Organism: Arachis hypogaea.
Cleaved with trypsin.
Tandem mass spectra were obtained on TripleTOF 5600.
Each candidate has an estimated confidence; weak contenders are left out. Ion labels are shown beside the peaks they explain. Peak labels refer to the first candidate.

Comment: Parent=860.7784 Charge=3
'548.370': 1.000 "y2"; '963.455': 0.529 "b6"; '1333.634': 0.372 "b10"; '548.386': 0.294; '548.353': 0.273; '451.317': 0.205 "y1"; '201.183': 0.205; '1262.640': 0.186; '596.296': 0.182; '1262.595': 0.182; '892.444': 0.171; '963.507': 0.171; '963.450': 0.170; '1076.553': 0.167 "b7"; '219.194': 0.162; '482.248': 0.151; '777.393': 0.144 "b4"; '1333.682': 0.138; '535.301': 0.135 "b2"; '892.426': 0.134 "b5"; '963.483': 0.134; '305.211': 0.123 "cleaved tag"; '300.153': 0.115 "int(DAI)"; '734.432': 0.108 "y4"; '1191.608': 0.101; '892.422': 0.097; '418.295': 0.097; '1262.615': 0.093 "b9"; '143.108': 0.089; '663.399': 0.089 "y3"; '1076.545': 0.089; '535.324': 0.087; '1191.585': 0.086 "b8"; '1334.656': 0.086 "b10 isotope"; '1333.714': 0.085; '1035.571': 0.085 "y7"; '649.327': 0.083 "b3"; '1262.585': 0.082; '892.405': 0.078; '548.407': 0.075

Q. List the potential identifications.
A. (itraq8)-TENQDAIDAAIVGMLADPK(itraq8) (very strong, 99%)